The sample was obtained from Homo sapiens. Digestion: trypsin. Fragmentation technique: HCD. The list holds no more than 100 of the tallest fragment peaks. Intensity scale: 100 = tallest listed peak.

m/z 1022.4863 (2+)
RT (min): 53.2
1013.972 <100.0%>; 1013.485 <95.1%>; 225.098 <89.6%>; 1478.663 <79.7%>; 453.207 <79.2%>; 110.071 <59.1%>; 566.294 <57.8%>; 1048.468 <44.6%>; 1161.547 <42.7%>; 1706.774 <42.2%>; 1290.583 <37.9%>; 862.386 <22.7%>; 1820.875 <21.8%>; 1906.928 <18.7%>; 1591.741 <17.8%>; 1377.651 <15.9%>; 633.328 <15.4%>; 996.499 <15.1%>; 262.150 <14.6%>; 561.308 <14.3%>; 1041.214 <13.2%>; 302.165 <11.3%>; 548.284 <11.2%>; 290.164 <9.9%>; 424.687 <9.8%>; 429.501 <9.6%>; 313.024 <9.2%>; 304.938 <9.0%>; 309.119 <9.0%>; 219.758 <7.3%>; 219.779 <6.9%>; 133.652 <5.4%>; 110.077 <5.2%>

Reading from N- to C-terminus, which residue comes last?
Arginine [R].

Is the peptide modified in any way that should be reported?
Yes, it bears deamidation on Q15.

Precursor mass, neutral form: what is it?
2042.958 Da, from (m/z − 1.00728) × 2.

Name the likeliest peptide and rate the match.
HSIDITSELWNDELQ(+0.98)SR
How sure: 95%
Runners-up: -

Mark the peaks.
ion	m/z
imm. H	110.07
b2	225.10
y2	262.15
b4	453.21
b5-18	548.28
b5	566.29
y5	633.33
y7	862.39
b9	996.50
precursor-18^2	1013.49
precursor-17^2	1013.97
y8	1048.47
y9	1161.55
y10	1290.58
y11	1377.65
y12	1478.66
y13	1591.74
y14	1706.77
y16	1906.93

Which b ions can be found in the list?
b2, b4, b5 and b9.

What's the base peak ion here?
m/z 1013.972 is precursor-17^2: the whole peptide after loss of ammonia.

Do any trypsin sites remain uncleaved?
None present.

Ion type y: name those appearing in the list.
y2, y5, y7, y8, y9, y10, y11, y12, y13, y14 and y16.